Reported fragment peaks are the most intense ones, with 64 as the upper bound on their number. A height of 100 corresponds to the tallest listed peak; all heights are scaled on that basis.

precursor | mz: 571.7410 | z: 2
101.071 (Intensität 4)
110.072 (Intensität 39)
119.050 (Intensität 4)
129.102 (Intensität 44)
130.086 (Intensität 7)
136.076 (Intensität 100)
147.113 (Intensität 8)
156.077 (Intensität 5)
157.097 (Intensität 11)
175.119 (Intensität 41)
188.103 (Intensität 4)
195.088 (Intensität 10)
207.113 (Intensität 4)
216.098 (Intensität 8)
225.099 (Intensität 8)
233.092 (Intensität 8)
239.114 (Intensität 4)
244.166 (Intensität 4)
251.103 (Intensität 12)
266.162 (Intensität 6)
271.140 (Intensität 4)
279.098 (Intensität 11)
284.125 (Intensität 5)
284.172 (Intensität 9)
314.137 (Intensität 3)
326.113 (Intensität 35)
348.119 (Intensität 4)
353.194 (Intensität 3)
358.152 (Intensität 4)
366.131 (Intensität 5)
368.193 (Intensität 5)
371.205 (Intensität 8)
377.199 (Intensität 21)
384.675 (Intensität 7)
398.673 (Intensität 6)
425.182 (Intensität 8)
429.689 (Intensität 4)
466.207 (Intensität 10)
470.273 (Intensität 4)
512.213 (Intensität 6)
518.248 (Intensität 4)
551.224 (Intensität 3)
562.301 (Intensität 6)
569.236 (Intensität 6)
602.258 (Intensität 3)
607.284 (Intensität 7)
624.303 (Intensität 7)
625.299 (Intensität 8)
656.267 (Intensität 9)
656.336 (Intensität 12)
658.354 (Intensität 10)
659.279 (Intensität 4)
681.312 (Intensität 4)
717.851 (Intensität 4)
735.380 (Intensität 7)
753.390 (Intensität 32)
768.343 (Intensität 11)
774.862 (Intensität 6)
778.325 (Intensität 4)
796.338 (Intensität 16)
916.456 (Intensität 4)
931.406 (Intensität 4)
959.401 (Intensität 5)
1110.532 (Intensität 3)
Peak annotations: y(1) +R (175.119); y(2) +C[Trioxidation] (326.113); y(3) +V (425.182); y(4) +S (512.213); y(5) +G (569.236); y(6) +S (656.267); b(2) +GV (157.097); b(3) +N (271.140); y(5)-H2O (551.224); a(2) (129.102)
Proposed sequence: GVNTDSGSVC[Trioxidation]R
Reliability: strong, 90%
Mods: trioxidation on C10
Calculated monoisotopic mass: 1141.4670 Da
Mass error: +0.4 ppm
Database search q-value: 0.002
From protein: Xaa-Pro dipeptidase (Pepd, Q11136)
Location: 149-159
Protein's organism: Mus musculus
Order not shown by the fragments: G1-V2, T4-D5

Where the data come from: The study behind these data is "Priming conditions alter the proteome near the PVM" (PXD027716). The sample analysed here came from Mus musculus. The study maps proteins near the Toxoplasma gondii parasitophorous vacuole membrane in infected mouse bone marrow-derived dendritic cells primed in different ways (unprimed, Pam3CSK4, IFN gamma, IFN gamma plus Pam3CSK4). Vacuole membrane regions or GBP2-positive vacuole regions were photo-biotinylated by AutoSTOMP, enriched and identified by label-free proteomics. Only one run is deposited here. Conditions of this sample: strain: T. gondii ME49 expressing GFP and luciferase; material: bone marrow-derived dendritic cells; treatment: Toxoplasma gondii infection; time: 2 h post-infection. The digest was prepared with trypsin. The spectra come from Q Exactive HF, and fragmentation was by HCD.